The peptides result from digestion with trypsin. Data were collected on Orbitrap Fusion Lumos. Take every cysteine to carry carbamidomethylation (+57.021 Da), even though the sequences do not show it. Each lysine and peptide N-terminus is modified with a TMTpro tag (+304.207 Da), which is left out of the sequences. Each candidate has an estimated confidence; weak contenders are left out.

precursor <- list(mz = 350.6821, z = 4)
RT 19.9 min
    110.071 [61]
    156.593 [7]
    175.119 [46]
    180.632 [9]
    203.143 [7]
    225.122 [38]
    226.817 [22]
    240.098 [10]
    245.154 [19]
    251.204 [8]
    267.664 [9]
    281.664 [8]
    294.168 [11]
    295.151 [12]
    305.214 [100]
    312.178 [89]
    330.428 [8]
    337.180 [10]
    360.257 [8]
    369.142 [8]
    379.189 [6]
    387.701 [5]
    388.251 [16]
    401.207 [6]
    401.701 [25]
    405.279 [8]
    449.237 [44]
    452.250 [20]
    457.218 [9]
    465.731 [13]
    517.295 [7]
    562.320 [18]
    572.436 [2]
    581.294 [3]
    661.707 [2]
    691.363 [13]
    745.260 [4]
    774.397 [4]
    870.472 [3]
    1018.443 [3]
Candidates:
  M[+15.9949]EQELHHR	99%
PTMs: oxidation on M1 | Chemical formula: C52[13C]7H95N17[15N]2O18S | Calculated mass: 1398.6999 Da | Bond coverage: 7 of 7 | Neutral mass: 1398.699 Da
What each peak is:
immonium H	110.07
y2^2	156.59
y1	175.12
y3^2	225.12
y4^2	281.66
y2-18	294.17
y2-17	295.15
intact tag	305.21
y2	312.18
y5-18^2	337.18
y6-18^2	401.21
y6-17^2	401.70
y3	449.24
b1	452.25
y7-18^2	465.73
b2-64	517.30
y4	562.32
b2	581.29
y5	691.36
b4-64	774.40